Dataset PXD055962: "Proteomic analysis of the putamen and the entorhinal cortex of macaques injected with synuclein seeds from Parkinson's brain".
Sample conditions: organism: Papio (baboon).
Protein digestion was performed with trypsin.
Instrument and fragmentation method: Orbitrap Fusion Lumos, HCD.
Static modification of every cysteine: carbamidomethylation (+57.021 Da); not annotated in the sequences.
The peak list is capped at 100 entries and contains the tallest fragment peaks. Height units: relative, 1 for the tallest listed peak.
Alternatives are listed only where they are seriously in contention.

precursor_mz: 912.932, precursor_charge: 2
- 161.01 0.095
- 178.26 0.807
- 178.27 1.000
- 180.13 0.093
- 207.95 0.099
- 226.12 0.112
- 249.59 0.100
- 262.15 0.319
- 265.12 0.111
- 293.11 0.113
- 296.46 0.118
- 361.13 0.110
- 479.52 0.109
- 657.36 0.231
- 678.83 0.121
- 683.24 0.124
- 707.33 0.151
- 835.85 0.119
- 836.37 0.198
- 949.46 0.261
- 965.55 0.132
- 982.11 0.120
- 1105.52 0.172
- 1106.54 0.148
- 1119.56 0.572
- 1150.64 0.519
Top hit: YEEGNLGLLESSVGDSR 0.90
Share of listed intensity explained: 28% | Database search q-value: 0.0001 | From protein: Actin-histidine N-methyltransferase (SETD3, A9X1D0) | Location: 502-518 | Precursor neutral mass: 1823.849 Da
Peak identities: y2 (262.15) | a2 (265.12) | b2 (293.11) | y7 (707.33) | y8 (836.37) | y9 (949.46) | y11 (1119.56)